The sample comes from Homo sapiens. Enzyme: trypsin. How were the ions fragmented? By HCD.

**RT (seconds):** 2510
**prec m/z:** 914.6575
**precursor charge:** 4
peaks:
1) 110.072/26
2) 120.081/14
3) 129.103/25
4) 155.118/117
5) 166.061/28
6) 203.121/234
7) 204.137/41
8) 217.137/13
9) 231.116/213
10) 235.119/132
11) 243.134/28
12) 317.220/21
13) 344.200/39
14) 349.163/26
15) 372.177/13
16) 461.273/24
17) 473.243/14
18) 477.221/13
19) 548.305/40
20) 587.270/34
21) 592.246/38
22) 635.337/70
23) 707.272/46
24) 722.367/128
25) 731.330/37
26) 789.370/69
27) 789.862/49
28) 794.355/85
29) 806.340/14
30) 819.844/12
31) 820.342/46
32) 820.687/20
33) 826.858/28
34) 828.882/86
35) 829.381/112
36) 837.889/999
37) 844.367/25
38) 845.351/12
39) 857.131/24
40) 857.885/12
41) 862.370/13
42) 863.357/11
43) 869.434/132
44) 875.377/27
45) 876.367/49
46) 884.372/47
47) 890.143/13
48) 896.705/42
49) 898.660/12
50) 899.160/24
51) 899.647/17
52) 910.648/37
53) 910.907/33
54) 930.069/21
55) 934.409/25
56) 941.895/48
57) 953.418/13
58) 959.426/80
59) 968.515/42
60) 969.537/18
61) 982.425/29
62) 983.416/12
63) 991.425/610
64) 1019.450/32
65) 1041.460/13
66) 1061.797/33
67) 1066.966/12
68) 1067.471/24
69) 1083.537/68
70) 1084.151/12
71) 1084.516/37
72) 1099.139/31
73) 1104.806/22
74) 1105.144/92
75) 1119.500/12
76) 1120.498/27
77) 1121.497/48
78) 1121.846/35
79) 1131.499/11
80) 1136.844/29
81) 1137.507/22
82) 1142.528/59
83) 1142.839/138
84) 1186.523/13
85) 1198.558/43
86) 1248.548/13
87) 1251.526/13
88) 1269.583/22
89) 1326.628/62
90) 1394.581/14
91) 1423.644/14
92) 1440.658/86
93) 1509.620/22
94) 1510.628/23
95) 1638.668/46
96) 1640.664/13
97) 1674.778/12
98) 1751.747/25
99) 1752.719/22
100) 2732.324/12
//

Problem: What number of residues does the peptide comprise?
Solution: 33 residues long.

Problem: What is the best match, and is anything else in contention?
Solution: VMIEEEMKEEM[+15.9949]KEDVDPHNGADDVFSSSGSLGK
Assignment confidence: 99%

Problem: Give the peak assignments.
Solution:
837.889,y17 2+
991.425,b16 2+
203.121,a2
231.116,b2
869.434,y9
235.119,int. PH
722.367,y8
829.381,y17-NH3 2+
828.882,y17-H2O 2+
1440.658,y15
635.337,y7
789.370,y16 2+
1083.537,y11
1326.628,y14
884.372,b14 2+
1198.558,y12
896.705,b23 3+
968.515,y10
204.137,y2
548.305,y6
344.200,b3
592.246,int. PHNGAD
731.330,b6
1061.797,y29 3+
982.425,b16-H2O 2+
243.134,int. IE
826.858,b13 2+
875.377,b14-H2O 2+
349.163,int. PHN
110.072,H immonium
129.103,y1-H2O
844.367,b7-H2O
461.273,y5
857.131,y31 4+
1067.471,y21 2+ isotope
1269.583,y13
1104.806,y30 3+
317.220,y3
120.081,F immonium
1423.644,y15-NH3
473.243,b4
1248.548,b10
477.221,int. PHNGA
862.370,b7
372.177,int. IEE
1119.500,b9
1066.966,y21 2+
898.660,parent-CH4SO 4+
1674.778,y17